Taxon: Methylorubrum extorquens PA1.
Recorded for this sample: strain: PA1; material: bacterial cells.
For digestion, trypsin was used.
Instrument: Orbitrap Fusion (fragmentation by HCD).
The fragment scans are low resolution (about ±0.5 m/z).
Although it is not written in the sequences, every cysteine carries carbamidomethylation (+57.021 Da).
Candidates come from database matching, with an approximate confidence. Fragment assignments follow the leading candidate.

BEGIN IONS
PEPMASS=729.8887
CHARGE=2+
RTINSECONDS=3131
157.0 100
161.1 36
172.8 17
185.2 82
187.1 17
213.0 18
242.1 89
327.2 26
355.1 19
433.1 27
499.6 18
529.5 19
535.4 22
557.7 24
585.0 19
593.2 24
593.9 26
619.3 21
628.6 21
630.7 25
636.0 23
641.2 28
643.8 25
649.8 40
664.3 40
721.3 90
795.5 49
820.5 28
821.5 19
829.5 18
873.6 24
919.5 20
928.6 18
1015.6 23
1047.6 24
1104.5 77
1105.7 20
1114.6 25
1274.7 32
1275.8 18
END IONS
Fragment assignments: 161.1 [y2], 664.3 [y7], 820.5 [y8], 919.5 [y9], 1047.6 [y10], 1104.5 [y11], 1274.7 [y13], 185.2 [b2], 242.1 [b3], 355.1 [b4], 795.5 [b8], 649.8 [b13++], 157.0 [a2], 327.2 [a4], 721.3 [parent-H2O++], 821.5 [y8 13C], 1105.7 [y11 13C], 1275.8 [y13 13C]
Candidate: AIGLGQVRPGYDAAA, near certain, 99%
Mods: none | Calculated mass: 1457.7627 Da | Precursor error: +0.1 ppm | Matched intensity: 63% | Backbone bonds with an ion: 8 of 14 | Measured neutral mass: 1457.763 Da | Order not shown by the fragments: A1-I2, P9-A13